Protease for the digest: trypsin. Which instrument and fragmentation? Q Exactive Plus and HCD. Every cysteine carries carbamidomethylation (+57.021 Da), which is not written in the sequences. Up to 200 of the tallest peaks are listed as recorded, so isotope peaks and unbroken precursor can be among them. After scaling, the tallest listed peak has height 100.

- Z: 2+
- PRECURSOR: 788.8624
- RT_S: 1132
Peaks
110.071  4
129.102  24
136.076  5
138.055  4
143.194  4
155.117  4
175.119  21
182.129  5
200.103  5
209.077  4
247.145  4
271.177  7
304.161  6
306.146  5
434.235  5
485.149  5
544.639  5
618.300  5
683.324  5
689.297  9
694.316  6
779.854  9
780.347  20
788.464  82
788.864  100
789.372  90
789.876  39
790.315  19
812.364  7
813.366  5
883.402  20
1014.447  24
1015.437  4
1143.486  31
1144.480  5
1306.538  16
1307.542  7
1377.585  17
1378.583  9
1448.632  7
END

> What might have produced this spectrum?
KAAYEMAENQHER
Conf.: confident, 99%

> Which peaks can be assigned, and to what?
Imm-H at 110.071, Imm-Y at 136.076, y1 at 175.119, b2-H2O at 182.129, b3 at 271.177, y2 at 304.161, internal AAY at 306.146, b4 at 434.235, y5 at 683.324, y11++ at 689.297, b6 at 694.316, precursor-H2O++ at 779.854, precursor-NH3++ at 780.347, precursor++ at 788.864, precursor++ M+1 at 789.372, precursor++ M+2 at 789.876, y6 at 812.364, y6 M+1 at 813.366, y7 at 883.402, y8 at 1014.447, y9 at 1143.486, y9 M+1 at 1144.480, y10 at 1306.538, y10 M+1 at 1307.542, y11 at 1377.585, y11 M+1 at 1378.583, y12 at 1448.632

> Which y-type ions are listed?
y1, y2, y5, y6, y7, y8, y9, y10, y11 and y12.